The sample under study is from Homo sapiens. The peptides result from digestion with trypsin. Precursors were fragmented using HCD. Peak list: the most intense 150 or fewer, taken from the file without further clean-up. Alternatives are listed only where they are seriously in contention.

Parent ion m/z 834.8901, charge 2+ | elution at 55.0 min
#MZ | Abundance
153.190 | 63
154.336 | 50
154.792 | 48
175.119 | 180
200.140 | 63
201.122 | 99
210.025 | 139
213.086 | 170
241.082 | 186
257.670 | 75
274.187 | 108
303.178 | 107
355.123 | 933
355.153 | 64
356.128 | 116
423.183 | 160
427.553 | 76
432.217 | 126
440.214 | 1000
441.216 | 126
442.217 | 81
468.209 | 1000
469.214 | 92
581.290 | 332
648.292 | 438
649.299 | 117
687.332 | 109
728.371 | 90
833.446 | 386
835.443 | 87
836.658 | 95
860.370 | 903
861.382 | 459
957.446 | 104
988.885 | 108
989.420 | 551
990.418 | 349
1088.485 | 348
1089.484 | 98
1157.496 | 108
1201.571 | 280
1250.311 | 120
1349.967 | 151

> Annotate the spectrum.
175.119 = y1; 213.086 = a2; 241.082 = b2; 303.178 = y2; 355.123 = b3; 356.128 = b3 M+1; 432.217 = y3; 440.214 = a4; 441.216 = a4 M+1; 442.217 = a4 M+2; 468.209 = b4; 469.214 = b4 M+1; 581.290 = b5; 648.292 = y5; 649.299 = y5 M+1; 860.370 = y7; 989.420 = y8; 990.418 = y8 M+1; 1088.485 = y9; 1089.484 = y9 M+1; 1201.571 = y10

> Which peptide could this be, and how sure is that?
[Gln->pyro-Glu]-QENILVEPDTDEQR 0.99

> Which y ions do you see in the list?
y1, y2, y3, y5, y7, y8, y9 and y10.

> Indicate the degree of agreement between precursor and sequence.
The error is +1.1 ppm relative to the theoretical m/z of 834.8892.